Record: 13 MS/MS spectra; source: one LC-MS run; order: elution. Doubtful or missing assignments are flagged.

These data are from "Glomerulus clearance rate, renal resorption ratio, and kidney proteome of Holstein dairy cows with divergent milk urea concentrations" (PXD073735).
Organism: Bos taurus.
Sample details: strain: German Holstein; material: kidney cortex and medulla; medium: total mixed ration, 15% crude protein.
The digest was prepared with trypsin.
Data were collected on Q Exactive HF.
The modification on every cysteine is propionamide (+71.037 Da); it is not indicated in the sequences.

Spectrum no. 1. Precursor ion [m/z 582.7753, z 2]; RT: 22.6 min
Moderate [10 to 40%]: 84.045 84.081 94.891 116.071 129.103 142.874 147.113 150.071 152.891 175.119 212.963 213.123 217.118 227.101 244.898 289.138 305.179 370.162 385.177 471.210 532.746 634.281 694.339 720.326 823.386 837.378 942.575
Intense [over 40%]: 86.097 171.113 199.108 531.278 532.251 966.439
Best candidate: TPE[Methyl]EYPESAK
Confidence: 85%
Peak assignments: [(84.045, "Imm-E-H2O"), (84.081, "Imm-K-NH3"), (129.103, "y1-H2O+"), (147.113, "y1+"), (171.113, "a2+"), (199.108, "b2+"), (227.101, "internal PE"), (305.179, "y3+"), (370.162, "internal PE[Methyl]E"), (471.210, "b4+"), (531.278, "y5+"), (532.251, "y9++"), (634.281, "b5+"), (694.339, "y6+"), (823.386, "y7+"), (966.439, "y8+")]

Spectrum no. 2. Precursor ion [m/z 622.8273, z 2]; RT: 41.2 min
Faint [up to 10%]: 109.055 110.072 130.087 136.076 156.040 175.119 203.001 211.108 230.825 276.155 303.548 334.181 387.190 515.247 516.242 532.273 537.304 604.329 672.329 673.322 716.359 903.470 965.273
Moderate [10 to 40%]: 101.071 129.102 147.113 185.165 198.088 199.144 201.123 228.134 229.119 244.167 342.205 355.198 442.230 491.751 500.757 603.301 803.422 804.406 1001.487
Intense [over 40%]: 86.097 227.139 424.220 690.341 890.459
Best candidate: [Formyl]-VVQSISAQQEK
Confidence: 90%
Peak assignments: [(86.097, "Imm-L/I"), (101.071, "Imm-Q"), (129.102, "y1-H2O+"), (130.087, "y1-NH3+"), (147.113, "y1+"), (199.144, "a2+"), (201.123, "internal SI"), (227.139, "b2+"), (228.134, "internal VQ"), (276.155, "y2+"), (355.198, "b3+"), (387.190, "y3-NH3+"), (424.220, "b4-H2O+"), (442.230, "b4+"), (500.757, "y9-H2O++"), (515.247, "y4-NH3+"), (532.273, "y4+"), (537.304, "b5-H2O+"), (672.329, "y6-H2O+"), (673.322, "y6-NH3+"), (690.341, "y6+"), (803.422, "y7+"), (890.459, "y8+"), (1001.487, "y9-NH3+")]

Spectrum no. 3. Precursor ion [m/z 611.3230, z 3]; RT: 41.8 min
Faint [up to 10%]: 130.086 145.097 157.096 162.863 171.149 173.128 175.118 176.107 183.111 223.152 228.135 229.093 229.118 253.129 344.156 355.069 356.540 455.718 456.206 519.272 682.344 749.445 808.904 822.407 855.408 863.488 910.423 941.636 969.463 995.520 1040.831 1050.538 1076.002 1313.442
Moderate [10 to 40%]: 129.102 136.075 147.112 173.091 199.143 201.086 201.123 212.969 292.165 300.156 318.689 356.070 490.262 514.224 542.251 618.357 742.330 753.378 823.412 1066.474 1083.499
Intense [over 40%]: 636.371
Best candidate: [Formyl]-NKQDLDINNIPTYKK
Confidence: 85%
Peak assignments: [(129.102, "y1-H2O+"), (130.086, "y1-NH3+"), (136.075, "b2++"), (147.112, "y1+"), (201.123, "internal DL-CO"), (228.135, "internal IN"), (229.093, "internal NN"), (229.118, "internal DL"), (253.129, "b2-H2O+"), (292.165, "internal YK"), (318.689, "y5++"), (490.262, "internal PTYK"), (514.224, "b4+"), (542.251, "b9++"), (618.357, "y5-H2O+"), (636.371, "y5+"), (742.330, "b6+"), (749.445, "y6+"), (855.408, "b7+"), (863.488, "y7+"), (969.463, "b8+"), (1066.474, "b9-NH3+"), (1083.499, "b9+")]

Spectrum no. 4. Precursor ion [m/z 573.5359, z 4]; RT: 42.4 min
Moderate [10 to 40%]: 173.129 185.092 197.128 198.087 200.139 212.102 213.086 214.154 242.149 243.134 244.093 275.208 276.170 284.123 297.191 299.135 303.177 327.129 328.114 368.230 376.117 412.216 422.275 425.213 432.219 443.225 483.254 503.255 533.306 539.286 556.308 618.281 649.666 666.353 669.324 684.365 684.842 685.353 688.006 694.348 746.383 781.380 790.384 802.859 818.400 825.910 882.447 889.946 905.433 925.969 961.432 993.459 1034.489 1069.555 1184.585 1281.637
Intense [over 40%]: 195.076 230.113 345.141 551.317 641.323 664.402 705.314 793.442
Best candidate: TQDPAKAPNSPDM[Dioxidation]LEIEFKK
Confidence: 85%
Peak assignments: [(185.092, "internal SP"), (200.139, "internal AK"), (212.102, "b2-H2O+"), (213.086, "b2-NH3+"), (230.113, "b2+"), (243.134, "internal LE"), (244.093, "internal QD"), (275.208, "y2+"), (276.170, "internal FK"), (284.123, "internal DPA"), (297.191, "internal PAK"), (299.135, "internal PNS"), (327.129, "b3-H2O+"), (328.114, "b3-NH3+"), (345.141, "b3+"), (368.230, "internal PAKA"), (376.117, "internal PDM[Dioxidation]"), (412.216, "internal DPAK"), (422.275, "y3+"), (533.306, "y4-H2O+"), (551.317, "y4+"), (641.323, "b6+"), (649.666, "y17+++"), (664.402, "y5+"), (684.842, "y11++"), (688.006, "y18+++"), (694.348, "b7-H2O+"), (781.380, "y13-H2O++"), (790.384, "y13++"), (793.442, "y6+"), (825.910, "y14++"), (889.946, "y15++"), (993.459, "b10-NH3+"), (1069.555, "y8+"), (1184.585, "y9+"), (1281.637, "y10+")]

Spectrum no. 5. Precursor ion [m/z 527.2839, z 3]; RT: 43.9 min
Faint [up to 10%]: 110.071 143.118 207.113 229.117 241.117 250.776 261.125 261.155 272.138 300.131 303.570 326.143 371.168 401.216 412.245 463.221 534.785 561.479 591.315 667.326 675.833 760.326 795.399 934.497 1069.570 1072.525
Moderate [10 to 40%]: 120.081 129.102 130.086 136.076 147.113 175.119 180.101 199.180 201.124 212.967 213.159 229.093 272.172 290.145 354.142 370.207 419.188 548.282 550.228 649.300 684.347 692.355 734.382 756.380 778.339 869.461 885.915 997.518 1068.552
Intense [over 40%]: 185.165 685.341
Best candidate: no reliable match

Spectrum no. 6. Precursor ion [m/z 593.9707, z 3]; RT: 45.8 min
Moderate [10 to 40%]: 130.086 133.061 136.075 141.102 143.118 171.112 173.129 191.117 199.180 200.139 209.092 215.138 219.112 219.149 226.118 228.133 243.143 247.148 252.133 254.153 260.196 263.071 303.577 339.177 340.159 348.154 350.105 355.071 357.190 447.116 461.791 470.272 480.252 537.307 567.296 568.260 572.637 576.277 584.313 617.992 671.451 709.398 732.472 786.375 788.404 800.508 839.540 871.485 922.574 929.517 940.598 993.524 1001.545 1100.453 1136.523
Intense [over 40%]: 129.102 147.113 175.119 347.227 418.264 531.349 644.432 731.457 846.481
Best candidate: NKNLNSDM[Oxidation]DSILASLK at M+1
Confidence: 99%
Peak assignments: [(129.102, "y1-H2O+"), (130.086, "y1-NH3+"), (147.113, "y1+"), (200.139, "internal NL-CO"), (226.118, "b2-NH3+"), (228.133, "internal NL"), (243.143, "b2+"), (260.196, "y2+"), (263.071, "internal DM[Oxidation]"), (339.177, "b3-H2O+"), (340.159, "b3-NH3+"), (347.227, "y3+"), (357.190, "b3+"), (418.264, "y4+"), (470.272, "b4+"), (531.349, "y5+"), (567.296, "b5-NH3+"), (584.313, "b5+"), (644.432, "y6+"), (731.457, "y7+"), (786.375, "b7+"), (846.481, "y8+"), (993.524, "y9+")]

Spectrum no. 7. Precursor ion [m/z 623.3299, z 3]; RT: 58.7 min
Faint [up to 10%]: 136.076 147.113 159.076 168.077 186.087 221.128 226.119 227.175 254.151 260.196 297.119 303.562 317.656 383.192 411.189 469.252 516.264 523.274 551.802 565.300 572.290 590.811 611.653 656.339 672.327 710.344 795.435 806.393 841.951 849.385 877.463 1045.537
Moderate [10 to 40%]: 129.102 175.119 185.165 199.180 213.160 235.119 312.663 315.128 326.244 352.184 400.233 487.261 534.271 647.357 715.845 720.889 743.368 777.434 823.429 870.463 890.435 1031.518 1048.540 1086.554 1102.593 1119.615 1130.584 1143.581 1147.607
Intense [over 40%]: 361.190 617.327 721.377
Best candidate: unassigned

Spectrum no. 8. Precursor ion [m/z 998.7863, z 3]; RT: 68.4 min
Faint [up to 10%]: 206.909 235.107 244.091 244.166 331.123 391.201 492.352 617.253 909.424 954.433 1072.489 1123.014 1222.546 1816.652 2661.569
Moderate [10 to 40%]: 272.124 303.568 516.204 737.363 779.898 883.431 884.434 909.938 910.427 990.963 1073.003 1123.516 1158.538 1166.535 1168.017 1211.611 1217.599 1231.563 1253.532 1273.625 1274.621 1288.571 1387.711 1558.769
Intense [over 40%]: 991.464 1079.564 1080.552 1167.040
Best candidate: VGDFNESTYYMEGNLGHPVFQTQ[Deamidated]FGR
Confidence: 50%
Could also be: VGDFNESTYYMEGNLGHPVFQ[Deamidated]TQFGR, probability 45%
Same sequence; the site is what is uncertain.
Peak assignments (first sequence): [(272.124, "b3+"), (331.123, "internal NES"), (516.204, "b5-NH3+"), (737.363, "y6+"), (779.898, "y14++"), (884.434, "y7+"), (909.938, "y16++"), (991.464, "y17++"), (1073.003, "y18++"), (1080.552, "y9+"), (1123.516, "y19++"), (1158.538, "y20-NH3++"), (1167.040, "y20++"), (1217.599, "y10+"), (1222.546, "y21-H2O++"), (1231.563, "y21++"), (1274.621, "y11+"), (1288.571, "y22++"), (1387.711, "y12+"), (1558.769, "y14+")]

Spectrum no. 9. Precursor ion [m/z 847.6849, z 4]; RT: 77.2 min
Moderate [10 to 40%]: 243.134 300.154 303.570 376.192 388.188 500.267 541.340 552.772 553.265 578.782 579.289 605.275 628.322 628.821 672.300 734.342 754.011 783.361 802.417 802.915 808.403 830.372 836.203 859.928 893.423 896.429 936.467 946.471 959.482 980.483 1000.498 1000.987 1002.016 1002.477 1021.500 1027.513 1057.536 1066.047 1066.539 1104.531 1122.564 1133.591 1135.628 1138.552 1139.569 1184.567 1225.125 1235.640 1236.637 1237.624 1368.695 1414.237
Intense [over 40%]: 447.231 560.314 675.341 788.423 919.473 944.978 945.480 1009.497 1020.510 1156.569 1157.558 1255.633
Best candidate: ELYLSHNGIEVIEGLDNNNKLTMLDIASNR at M+2
Confidence: 99%
Peak assignments: [(243.134, "b2+"), (300.154, "internal GIE"), (376.192, "y3+"), (388.188, "b3-H2O+"), (447.231, "y4+"), (560.314, "y5+"), (578.782, "b10++"), (579.289, "b10++ M+1"), (628.322, "b11++"), (628.821, "b11++ M+1"), (675.341, "y6+"), (788.423, "y7+"), (802.417, "y14++"), (802.915, "y14++ M+1"), (859.928, "y15++"), (896.429, "b8-H2O+"), (919.473, "y8+"), (936.467, "y17-NH3++"), (944.978, "y17++"), (945.480, "y17++ M+1"), (980.483, "b26+++"), (1000.498, "y18-H2O++"), (1000.987, "y18-NH3++"), (1009.497, "y18++"), (1020.510, "y9+"), (1027.513, "b9+"), (1057.536, "y19-NH3++"), (1066.047, "y19++"), (1133.591, "y10+"), (1138.552, "b10-H2O+"), (1156.569, "b10+"), (1225.125, "b22-H2O++"), (1236.637, "y22++"), (1237.624, "b11-H2O+"), (1255.633, "b11+"), (1368.695, "b12+")]

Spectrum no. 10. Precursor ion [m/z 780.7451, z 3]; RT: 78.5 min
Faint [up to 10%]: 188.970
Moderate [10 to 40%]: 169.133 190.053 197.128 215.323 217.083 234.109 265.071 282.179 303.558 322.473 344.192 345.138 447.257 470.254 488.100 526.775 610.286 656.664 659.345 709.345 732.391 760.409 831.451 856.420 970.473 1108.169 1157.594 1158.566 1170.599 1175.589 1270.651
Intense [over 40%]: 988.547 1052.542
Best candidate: [Formyl]-VKDVYVVTDQIPVFVTM[Oxidation]SQK
Confidence: 35%
Peak assignments: [(169.133, "internal PV-CO"), (197.128, "internal PV"), (344.192, "y3-H2O+"), (345.138, "internal TDQ"), (447.257, "internal VFVT"), (470.254, "b4+"), (526.775, "y9++"), (610.286, "y5+"), (709.345, "y6+"), (732.391, "b6+"), (831.451, "b7+"), (856.420, "y7+"), (988.547, "y9-CH4SO+"), (1052.542, "y9+"), (1157.594, "b10-H2O+"), (1158.566, "b10-NH3+"), (1175.589, "b10+"), (1270.651, "b11-H2O+")]

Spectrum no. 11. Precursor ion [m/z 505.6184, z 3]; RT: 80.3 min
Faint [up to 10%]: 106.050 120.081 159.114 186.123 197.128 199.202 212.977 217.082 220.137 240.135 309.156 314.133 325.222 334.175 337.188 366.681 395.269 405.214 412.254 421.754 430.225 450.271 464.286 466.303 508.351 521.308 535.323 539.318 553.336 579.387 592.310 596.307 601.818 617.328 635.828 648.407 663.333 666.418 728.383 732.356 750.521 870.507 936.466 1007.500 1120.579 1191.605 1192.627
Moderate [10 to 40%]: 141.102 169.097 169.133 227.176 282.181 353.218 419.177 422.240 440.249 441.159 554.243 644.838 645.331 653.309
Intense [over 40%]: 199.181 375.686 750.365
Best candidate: LLPALASVPVLPSES plus a sodium ion in place of a proton (+21.982 Da), site not determined
Confidence: 90%
Peak assignments: [(106.050, "y1+"), (141.102, "internal PA-CO"), (169.097, "internal PA"), (169.133, "internal VP-CO"), (197.128, "internal VP"), (199.181, "a2+"), (227.176, "b2+"), (282.181, "internal LPA"), (353.218, "internal PALA"), (395.269, "b4+"), (440.249, "internal PALAS"), (441.159, "y4+"), (508.351, "b5+"), (539.318, "internal PALASV"), (554.243, "y5+"), (579.387, "b6+"), (648.407, "b7-H2O+"), (653.309, "y6+"), (666.418, "b7+"), (732.356, "y7-H2O+"), (750.365, "y7+"), (936.466, "y9+"), (1007.500, "y10+"), (1120.579, "y11+")]

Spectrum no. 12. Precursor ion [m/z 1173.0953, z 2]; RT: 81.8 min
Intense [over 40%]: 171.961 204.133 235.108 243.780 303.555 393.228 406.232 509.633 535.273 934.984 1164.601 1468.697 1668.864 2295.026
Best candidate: SFLESLTVNTENLLQVETTGK and a sodium ion in place of a proton (+21.982 Da), position not fixed by the fragments
Confidence: 40%
Peak assignments: [(204.133, "y2+"), (235.108, "b2+"), (406.232, "y4+"), (535.273, "y5+"), (934.984, "y17++"), (1164.601, "prec-NH3++"), (1468.697, "y13+"), (1668.864, "y15+")]

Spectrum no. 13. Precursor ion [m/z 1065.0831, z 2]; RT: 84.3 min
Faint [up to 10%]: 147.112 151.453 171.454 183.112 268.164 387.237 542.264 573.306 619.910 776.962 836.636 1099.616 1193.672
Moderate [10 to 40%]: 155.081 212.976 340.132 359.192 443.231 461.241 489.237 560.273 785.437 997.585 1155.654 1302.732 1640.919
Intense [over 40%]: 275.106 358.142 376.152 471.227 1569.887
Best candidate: [Formyl]-VM[Oxidation]TIAPGLFGTPLLTTLPDK
Confidence: 40%
Peak assignments: [(147.112, "y1+"), (155.081, "internal PG"), (268.164, "internal PGL"), (275.106, "b2+"), (358.142, "b3-H2O+"), (359.192, "y3+"), (376.152, "b3+"), (461.241, "a4+"), (471.227, "b4-H2O+"), (489.237, "b4+"), (542.264, "b5-H2O+"), (560.273, "b5+"), (785.437, "y15++"), (997.585, "y9+"), (1155.654, "y11+"), (1302.732, "y12+"), (1569.887, "y15+"), (1640.919, "y16+")]